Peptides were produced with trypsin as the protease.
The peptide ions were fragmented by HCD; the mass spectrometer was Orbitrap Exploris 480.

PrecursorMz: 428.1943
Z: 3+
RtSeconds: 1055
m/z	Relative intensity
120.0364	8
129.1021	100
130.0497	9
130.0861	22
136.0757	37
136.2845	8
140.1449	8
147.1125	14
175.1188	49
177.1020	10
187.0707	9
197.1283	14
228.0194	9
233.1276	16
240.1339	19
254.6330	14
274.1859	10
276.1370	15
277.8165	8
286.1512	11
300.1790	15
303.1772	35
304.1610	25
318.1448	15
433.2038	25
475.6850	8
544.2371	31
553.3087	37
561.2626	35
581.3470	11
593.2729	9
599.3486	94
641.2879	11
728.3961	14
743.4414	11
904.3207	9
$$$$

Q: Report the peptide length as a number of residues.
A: Residue count: 10.

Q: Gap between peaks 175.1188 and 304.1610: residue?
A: With a residue mass of 129.0426, glutamate (E) matches the gap of 129.0422.

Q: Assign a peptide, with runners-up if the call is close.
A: KM(+15.99)PYGEQEER, 0.99

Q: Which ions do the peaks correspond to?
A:
136.0757,immonium Y
175.1188,y_1
276.1370,b_2
286.1512,y_2-H2O
304.1610,y_2
318.1448,PYG internal
433.2038,y_3
544.2371,y_4-NH3
561.2626,y_4
593.2729,b_5

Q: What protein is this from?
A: Protein kinase domain-containing protein (AXG93_3310s1170, A0A176W0X2), residues 325 to 334.

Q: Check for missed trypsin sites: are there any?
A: 1 left uncut: after K1.

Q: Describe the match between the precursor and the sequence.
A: Since the calculated m/z is 428.1959, the error works out to -3.8 ppm.